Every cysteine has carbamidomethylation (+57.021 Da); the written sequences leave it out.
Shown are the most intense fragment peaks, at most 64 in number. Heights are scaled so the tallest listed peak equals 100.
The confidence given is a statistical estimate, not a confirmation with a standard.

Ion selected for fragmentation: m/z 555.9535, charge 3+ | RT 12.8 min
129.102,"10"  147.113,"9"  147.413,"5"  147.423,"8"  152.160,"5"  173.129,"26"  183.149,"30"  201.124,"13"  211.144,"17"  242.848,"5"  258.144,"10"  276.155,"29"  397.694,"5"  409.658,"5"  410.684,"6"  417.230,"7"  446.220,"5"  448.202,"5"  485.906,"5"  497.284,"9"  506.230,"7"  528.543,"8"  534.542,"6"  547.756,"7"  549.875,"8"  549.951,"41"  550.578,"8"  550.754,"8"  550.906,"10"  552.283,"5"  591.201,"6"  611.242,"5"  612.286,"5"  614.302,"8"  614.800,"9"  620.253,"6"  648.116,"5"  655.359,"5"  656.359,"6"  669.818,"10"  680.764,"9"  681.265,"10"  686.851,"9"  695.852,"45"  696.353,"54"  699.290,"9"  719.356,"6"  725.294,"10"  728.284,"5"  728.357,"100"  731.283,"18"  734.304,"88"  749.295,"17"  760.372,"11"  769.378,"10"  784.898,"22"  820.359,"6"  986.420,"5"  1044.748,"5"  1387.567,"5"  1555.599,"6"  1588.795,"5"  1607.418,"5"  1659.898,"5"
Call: PIVEKHEQEGKDEK (very likely)
PTMs: none
Molecular formula: C71H116N20O26
Calculated mass: 1664.8370 Da
Precursor mass error: +1.0 ppm
Share of listed intensity explained: 51%
Bond coverage: 6 of 13
Measured neutral mass: 1664.839 Da
Order not shown by the fragments: V3-E4, K5-E7, Q8-D12
Matched peaks: 129.102: y1-H2O+; 147.113: y1+; 183.149: a2+; 211.144: b2+; 258.144: y2-H2O+; 276.155: y2+; 417.230: b7++; 485.906: y12+++; 549.951: parent-H2O+++; 614.302: y10++; 614.800: y10++ M+1; 669.818: y11-H2O++; 686.851: b12-H2O++; 695.852: b12++; 696.353: b12++ M+1; 719.356: y12-H2O++; 728.357: y12++; 760.372: b13++; 784.898: y13++

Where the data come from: Conditions of this sample: run type: standard. Fragmentation | HCD. No biological sample was used; the peptides were synthesised.